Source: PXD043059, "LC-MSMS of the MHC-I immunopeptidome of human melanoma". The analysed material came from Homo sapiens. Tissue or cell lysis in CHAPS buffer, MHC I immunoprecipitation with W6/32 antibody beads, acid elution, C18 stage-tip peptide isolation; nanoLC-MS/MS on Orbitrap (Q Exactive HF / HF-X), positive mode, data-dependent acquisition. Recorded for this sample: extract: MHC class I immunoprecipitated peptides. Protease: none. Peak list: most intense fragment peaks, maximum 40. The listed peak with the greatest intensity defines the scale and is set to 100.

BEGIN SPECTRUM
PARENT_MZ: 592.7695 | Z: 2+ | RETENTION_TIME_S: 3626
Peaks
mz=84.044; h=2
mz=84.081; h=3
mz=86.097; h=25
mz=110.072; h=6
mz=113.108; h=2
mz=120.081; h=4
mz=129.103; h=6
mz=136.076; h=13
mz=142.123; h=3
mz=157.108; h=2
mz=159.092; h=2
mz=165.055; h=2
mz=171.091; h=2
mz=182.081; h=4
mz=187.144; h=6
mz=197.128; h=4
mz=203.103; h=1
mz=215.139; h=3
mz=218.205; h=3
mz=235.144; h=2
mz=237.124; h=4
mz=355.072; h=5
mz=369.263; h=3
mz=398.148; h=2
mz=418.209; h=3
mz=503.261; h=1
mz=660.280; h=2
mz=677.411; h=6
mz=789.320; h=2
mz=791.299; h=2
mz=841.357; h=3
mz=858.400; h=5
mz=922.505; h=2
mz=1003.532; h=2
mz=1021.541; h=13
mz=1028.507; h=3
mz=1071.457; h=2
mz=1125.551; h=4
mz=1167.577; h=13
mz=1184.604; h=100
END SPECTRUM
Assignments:
y1 +Y	182.081
y3 +HV	418.209
y6 +YME	841.357
b2 +IT	215.139
y5-H2O	660.280
b2-H2O	197.128
a2	187.144
int. MEH	398.148
immonium E-H2O	84.044
immonium L/I	86.097
immonium H	110.072
immonium Y	136.076
Call: ITEYMEHVY
Probability: 0.99
Runners-up: -
Mods: none | Calculated monoisotopic mass: 1183.5220 Da | Matched intensity: 26% | Backbone bonds with an ion: 4 of 8 | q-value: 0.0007 | Source protein: Oxysterol-binding protein-related protein 2 (OSBPL2, Q9H1P3) | Species: Homo sapiens | Measured neutral mass: 1183.524 Da | Residues the ladder does not order: I1-T2, Y4-E6, H7-V8